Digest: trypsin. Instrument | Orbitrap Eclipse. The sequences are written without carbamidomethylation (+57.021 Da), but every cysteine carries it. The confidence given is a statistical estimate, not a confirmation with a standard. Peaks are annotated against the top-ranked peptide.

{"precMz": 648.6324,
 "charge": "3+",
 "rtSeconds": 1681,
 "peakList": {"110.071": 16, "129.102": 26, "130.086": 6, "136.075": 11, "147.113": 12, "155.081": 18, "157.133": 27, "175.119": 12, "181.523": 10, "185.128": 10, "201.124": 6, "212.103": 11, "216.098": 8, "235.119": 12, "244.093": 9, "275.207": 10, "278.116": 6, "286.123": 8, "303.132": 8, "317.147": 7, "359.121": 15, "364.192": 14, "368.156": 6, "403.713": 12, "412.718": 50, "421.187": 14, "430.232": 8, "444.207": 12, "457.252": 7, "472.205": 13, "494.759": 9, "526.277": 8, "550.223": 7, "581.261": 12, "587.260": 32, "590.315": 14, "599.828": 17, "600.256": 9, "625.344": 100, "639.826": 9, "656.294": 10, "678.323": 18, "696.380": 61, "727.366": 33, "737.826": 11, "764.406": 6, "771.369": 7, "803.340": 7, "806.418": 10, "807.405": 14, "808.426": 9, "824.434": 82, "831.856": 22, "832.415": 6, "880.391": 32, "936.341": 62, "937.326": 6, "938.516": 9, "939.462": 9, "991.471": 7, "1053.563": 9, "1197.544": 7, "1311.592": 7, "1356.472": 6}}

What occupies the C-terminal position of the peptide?
K = lysine.

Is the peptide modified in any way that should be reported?
None.

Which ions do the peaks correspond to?
824.434,y(7)
412.718,y(7)++
727.366,y(6)
587.260,y(15)+++
880.391,y(15)++
157.133,a(2)
129.102,y(1)-H2O
831.856,y(14)++
678.323,internal-PHADEK
155.081,internal-PG
110.071,Imm-H
590.315,y(5)
364.192,y(6)++
807.405,y(7)-NH3
421.187,internal-DPHA
235.119,internal-PH
403.713,y(7)-H2O++
147.113,y(1)
444.207,internal-ADEK
136.075,Imm-Y
737.826,y(12)++
656.294,y(11)++
806.418,y(7)-H2O
185.128,b(2)
275.207,y(2)
244.093,internal-NE
939.462,y(8)
216.098,internal-NE-CO
286.123,internal-PGM
1197.544,y(10)
1311.592,y(11)
550.223,internal-PHADE
803.340,y(13)++
278.116,internal-YN
130.086,y(1)-NH3

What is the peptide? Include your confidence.
  AIPGMYNEEDPHADEKK - confident, 99%